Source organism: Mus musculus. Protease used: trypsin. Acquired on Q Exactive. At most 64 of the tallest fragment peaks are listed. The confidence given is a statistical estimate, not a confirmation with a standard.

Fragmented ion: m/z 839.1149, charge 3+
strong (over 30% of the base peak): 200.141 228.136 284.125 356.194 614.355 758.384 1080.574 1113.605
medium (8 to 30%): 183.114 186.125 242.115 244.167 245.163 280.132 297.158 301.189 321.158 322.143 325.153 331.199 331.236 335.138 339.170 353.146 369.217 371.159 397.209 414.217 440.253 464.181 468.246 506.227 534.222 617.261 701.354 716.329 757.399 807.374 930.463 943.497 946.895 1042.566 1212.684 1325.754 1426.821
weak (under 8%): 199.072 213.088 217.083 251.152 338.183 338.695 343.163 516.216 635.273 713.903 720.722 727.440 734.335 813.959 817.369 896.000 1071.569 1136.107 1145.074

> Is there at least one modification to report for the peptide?
Yes. Modification entry: carbamidomethylation on K16.

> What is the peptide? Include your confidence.
NLQPGSEYTVTLVAVK[+57.0215]GNQQSPK
Match confidence: highly likely, 90%

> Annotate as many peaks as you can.
int(SE-H2O) (199.072), a2 (200.141), int(SE) (217.083), b2 (228.136), int(PGS) (242.115), y2 (244.167), y3 (331.199), b3-H2O (338.183), b3-NH3 (339.170), b3 (356.194), int(PGSE) (371.159), int(PGSEY) (534.222), int(PGSEYT) (635.273), y6 (701.354), y13++ (713.903), y20+++ (720.722), y7 (758.384), y15++ (813.959), y8 (943.497), y9 (1042.566), y20-H2O++ (1071.569), y20++ (1080.574), y10 (1113.605), y11 (1212.684), y12 (1325.754), y13 (1426.821)